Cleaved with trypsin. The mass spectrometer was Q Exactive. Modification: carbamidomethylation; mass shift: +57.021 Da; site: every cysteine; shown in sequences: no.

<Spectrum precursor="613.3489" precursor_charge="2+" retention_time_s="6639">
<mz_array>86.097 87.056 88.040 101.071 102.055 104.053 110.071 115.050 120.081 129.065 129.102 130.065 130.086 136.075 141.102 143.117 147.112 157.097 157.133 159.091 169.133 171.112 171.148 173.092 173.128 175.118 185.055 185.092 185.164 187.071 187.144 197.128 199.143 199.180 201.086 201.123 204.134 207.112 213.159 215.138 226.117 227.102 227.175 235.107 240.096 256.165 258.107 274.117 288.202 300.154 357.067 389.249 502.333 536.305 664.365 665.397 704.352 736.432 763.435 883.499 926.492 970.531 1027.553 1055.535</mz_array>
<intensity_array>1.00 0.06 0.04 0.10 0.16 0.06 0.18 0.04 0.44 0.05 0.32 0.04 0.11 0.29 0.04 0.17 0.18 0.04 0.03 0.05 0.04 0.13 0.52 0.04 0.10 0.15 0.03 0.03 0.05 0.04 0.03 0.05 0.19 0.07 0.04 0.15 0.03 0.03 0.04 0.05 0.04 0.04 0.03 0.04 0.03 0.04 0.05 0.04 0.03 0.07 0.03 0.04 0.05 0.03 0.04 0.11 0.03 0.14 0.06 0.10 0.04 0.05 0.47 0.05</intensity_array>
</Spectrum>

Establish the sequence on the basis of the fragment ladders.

Precursor (2+) at m/z 613.3489: neutral mass 1224.683 Da.

With water plus a proton (19.018) as the starting point, the y ladder from the C-terminus reads:
y1 175.118: +156.100 = R
y2 288.202: +113.084 = L/I
y3 389.249: +101.047 = T
y4 502.333: +113.084 = L/I
y5 665.397: +163.064 = Y
y6 736.432: +71.035 = A
y7 883.499: +147.067 = F
y8 970.531: +87.032 = S
y9 1027.553: +57.022 = G
How far from the last y ion to MH+? 198.14 = perhaps V + V

b ladder from the N-terminus, baseline proton = 1.007:
b2 199.143: +198.136 = perhaps V + V
b3 256.165: +57.022 = G

What the steps support is <gap 198.136>GSFAYLTLR; they leave the rest open. Leu and Ile weigh the same, so both are written L.

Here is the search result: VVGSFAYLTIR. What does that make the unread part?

The gap of 198.136 is VV, calculated 198.137.
Its calculated mass is 1224.687 Da, and the precursor gives 1224.683.

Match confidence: very high
Interpreted peaks:
86.10  L/I immonium
120.08  F immonium
129.10  int(VG-CO)
136.08  Y immonium
157.10  int(VG)
171.15  a2+
175.12  y1+
187.14  int(LT-CO)
197.13  int(LT-H2O)
199.14  b2+
207.11  int(SF-CO)
215.14  int(LT)
235.11  int(SF)
256.17  b3+
288.20  y2+
389.25  y3+
502.33  y4+
665.40  y5+
736.43  y6+
883.50  y7+
970.53  y8+
1027.55  y9+